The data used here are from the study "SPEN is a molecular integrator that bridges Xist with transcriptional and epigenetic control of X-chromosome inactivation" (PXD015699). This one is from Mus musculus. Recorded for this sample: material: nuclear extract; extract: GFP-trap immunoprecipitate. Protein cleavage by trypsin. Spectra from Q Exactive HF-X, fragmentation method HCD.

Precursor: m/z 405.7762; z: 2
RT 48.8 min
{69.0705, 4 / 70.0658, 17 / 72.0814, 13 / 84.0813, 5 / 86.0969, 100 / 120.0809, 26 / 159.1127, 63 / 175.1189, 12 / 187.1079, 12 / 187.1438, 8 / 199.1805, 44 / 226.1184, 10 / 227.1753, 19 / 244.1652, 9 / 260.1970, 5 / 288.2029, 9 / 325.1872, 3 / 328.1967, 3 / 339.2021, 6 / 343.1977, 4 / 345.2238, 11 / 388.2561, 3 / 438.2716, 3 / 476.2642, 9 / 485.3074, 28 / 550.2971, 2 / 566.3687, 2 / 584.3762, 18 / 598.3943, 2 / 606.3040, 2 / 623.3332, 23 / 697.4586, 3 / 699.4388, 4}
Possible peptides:
  IIVPQLK, probability 98%
Modified residues: none | Chemical formula: C39H71N9O9 | Mass error: +0.5 ppm | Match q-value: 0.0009 | Source protein: Aminomethyltransferase, mitochondrial (Amt, Q8CFA2) | Location: 307-313 | Observed mass: 809.538 Da | Residues whose order the peaks leave open: L6-K7
Peak annotations:
70.07: P immonium
72.08: V immonium
84.08: K-NH3 immonium
86.10: L/I immonium
199.18: a(2)
226.12: internal PQ
227.18: b(2)
260.20: y(2)
325.19: internal VPQ
339.20: internal PQL
388.26: y(3)
438.27: internal IVPQ
485.31: y(4)
584.38: y(5)
697.46: y(6)